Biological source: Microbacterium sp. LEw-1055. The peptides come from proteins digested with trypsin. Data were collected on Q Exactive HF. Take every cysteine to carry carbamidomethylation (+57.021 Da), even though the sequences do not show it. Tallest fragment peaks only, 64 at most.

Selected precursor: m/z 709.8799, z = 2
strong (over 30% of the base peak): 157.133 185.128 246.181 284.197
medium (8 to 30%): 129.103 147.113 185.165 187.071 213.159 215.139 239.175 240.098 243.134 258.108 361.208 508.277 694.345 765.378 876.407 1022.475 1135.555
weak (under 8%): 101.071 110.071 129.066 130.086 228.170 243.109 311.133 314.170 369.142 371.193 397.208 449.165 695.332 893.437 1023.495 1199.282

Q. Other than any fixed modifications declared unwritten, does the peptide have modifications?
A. Nope.

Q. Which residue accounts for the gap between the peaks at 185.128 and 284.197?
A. The gap equals 99.069 and corresponds to valine (V), which has a residue mass of 99.068.

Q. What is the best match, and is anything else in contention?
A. ALVLEQAGEFDVK
Certainty: 0.99
Could also be: none in contention

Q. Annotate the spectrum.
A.
101.071: imm(Q)
129.066: AG internal
129.103: y1-H2O
130.086: y1-NH3
147.113: y1
157.133: a2
185.128: b2
185.165: LV-CO internal
187.071: GE internal
213.159: LV internal
215.139: LE-CO internal
228.170: y2-H2O
240.098: EQ-H2O internal
243.134: LE internal
246.181: y2
258.108: EQ internal
284.197: b3
361.208: y3
371.193: LEQ internal
449.165: GEFD internal
508.277: y4
694.345: y6
765.378: y7
876.407: y8-NH3
893.437: y8
1022.475: y9
1135.555: y10

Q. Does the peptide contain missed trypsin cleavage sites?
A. Missed sites: 0.

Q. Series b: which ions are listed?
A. b2 and b3.

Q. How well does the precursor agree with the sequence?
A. That is an error of 0.0 ppm, since the calculated m/z is 709.8799.